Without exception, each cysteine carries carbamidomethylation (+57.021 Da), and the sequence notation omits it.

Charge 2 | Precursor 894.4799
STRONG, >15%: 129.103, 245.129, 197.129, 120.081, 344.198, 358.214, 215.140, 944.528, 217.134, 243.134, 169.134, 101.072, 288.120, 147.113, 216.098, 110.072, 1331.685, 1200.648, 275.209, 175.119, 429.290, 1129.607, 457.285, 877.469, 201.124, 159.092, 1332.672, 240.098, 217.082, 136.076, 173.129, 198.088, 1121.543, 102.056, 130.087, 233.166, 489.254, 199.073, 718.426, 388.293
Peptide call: VPFIMANAPEGWSLKK (0.99)
PTMs: none
Calculated mass: 1786.9440 Da
Mass error: +0.7 ppm
Cleavages seen: 10 of 15
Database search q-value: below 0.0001
From protein: 2,3-bisphosphoglycerate-independent phosphoglycerate mutase (emp-6, Q7S5B2)
Residues: 471-486
Neutral mass: 1786.945 Da
Fragment matches: 102.056 imm(E); 120.081 imm(F); 129.103 y1-H2O; 130.087 y1-NH3; 147.113 y1; 159.092 imm(W); 169.134 a2; 197.129 b2; 275.209 y2; 344.198 b3; 358.214 internal PFI; 388.293 y3; 429.290 a4; 457.285 b4; 489.254 internal PFIM; 718.426 y6; 944.528 y8; 1129.607 y10; 1200.648 y11; 1331.685 y12

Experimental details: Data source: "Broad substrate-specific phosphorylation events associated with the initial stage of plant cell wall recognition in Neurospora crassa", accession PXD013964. The sample material stems from Neurospora crassa. Recorded for this sample: strain: FGSC 2489; genotype: wild type; medium: Vogel's salts, pre-grown on 2% sucrose; treatment: cellobiose; dose: 0.5%; time: 2 minute. Protease for the digest: trypsin. Acquisition was done on Q Exactive.